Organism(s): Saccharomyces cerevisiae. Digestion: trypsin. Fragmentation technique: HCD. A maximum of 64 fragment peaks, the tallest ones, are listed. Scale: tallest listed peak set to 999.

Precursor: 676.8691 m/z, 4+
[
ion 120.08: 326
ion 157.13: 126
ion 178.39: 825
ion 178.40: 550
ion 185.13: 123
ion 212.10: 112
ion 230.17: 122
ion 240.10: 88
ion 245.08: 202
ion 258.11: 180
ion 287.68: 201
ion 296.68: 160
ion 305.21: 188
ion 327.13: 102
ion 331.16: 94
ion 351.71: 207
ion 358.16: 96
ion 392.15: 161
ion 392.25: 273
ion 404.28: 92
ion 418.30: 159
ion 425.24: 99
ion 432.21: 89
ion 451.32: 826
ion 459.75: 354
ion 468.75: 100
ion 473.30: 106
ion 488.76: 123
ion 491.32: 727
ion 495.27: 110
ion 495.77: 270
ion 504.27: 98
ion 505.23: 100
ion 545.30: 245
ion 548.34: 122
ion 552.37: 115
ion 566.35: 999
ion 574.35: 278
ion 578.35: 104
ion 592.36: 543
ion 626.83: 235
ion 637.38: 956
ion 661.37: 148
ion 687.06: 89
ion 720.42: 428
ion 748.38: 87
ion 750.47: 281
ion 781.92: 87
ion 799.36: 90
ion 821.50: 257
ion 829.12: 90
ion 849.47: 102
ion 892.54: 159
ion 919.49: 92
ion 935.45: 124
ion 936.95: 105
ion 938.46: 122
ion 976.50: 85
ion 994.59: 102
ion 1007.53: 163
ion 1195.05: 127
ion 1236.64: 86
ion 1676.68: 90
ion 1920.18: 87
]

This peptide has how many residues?
Peptide length = 20 residues.

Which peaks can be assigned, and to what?
- y1+ +K[+304.2071], 451.32
- y2+ +D, 566.35
- y3+ +A, 637.38
- y4+ +L, 750.47
- y5+ +A, 821.50
- y6+ +A, 892.54
- b1+ +[+304.2071]-S, 392.25
- b2+ +V, 491.32
- b3+ +T, 592.36
- b4+ +Q, 720.42
- b5+ +E, 849.47
- b7+ +SA, 1007.53
- y2-H2O+, 548.34
- y15-H2O++, 919.49
- b2-H2O+, 473.30
- b3-H2O+, 574.35
- internal AL-CO, 157.13
- internal AL, 185.13
- internal QE-H2O, 240.10
- internal DE, 245.08
- internal QE, 258.11
- internal STAA, 331.16
- internal LDE, 358.16
- internal DEF, 392.15
- internal LDEF, 505.23
- imm F, 120.08
- tag ion, 305.21

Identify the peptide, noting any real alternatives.
[+304.2071]-SVTQESALDEFLSTAALADK[+304.2071]
Posterior probability: 0.99

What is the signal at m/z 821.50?
That's y5+ at m/z 821.50, in other words the last 5 residues (ALADK), charge 1+.

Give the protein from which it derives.
Large subunit GTPase 1 (LSG1, P53145), residues 67 to 86.

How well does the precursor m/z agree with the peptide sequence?
Computed m/z 676.8689, giving +0.3 ppm error.